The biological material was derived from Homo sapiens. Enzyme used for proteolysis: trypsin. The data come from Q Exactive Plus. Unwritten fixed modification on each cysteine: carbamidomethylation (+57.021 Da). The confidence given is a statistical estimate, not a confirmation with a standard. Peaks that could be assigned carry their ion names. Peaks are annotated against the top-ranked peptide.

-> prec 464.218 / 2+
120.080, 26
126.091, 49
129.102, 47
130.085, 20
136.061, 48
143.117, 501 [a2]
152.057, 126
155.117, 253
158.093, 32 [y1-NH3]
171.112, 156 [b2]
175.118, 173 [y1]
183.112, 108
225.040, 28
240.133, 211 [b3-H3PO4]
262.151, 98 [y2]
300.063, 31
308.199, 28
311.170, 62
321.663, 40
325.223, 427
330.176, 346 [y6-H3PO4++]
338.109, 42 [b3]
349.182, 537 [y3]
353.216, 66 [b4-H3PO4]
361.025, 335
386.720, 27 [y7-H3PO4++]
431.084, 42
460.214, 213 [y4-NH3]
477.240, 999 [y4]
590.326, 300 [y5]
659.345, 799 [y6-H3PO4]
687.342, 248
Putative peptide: GLS(ph)LQSSR
How sure: 99%
PTMs: phosphorylation on S3
Elemental formula: C34H63N12O16P
Calculated monoisotopic mass: 926.4223 Da
Intensity explained: 70%
Backbone bonds with an ion: 6 of 7
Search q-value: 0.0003
Protein match: Fasciculation and elongation protein zeta-1 (FEZ1, Q99689)
Measured neutral mass: 926.421 Da
Residues whose order the peaks leave open: G1-L2